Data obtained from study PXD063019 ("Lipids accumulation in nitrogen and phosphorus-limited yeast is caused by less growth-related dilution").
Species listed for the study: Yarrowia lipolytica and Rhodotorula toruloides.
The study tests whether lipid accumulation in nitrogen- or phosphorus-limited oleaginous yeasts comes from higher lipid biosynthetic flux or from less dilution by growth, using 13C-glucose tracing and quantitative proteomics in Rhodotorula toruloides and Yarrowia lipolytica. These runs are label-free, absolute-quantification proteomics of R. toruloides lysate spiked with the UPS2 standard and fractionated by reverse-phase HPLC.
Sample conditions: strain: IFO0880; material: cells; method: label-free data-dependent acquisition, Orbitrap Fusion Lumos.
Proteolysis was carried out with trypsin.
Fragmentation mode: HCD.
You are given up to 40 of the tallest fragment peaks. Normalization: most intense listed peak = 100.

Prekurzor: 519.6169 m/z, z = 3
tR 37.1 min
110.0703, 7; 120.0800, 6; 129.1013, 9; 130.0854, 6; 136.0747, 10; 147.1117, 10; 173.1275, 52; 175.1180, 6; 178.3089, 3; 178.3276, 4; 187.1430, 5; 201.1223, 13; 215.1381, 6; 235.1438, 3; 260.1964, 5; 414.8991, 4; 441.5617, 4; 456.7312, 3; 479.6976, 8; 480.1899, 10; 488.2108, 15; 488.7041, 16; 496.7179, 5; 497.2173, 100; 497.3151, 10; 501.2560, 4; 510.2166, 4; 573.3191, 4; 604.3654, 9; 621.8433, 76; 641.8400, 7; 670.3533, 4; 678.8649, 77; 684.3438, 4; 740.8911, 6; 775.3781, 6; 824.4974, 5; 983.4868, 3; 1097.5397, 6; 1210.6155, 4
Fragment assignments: 147.11 is y1 +K, 260.20 is y2 +L, 604.37 is y6, 573.32 is y11^2+, 621.84 is y12^2+ +P, 414.90 is y12^3+, 678.86 is y13^2+ +N, 201.12 is b2 +SL, 129.10 is y1-H2O, 130.09 is y1-NH3, 670.35 is y13-NH3^2+, 173.13 is a2
Putative peptide: SLNPGRNDVTTAALK
Certainty: 90%
Could also be: none close
Modifications: none
Elemental formula: C65H113N21O23
Explained intensity: 50%
Backbone bonds with an ion: 6 of 14
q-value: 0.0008
Neutral mass: 1555.829 Da
Order not fixed by the main ion series: S1-L2, G5-V9, T10-A13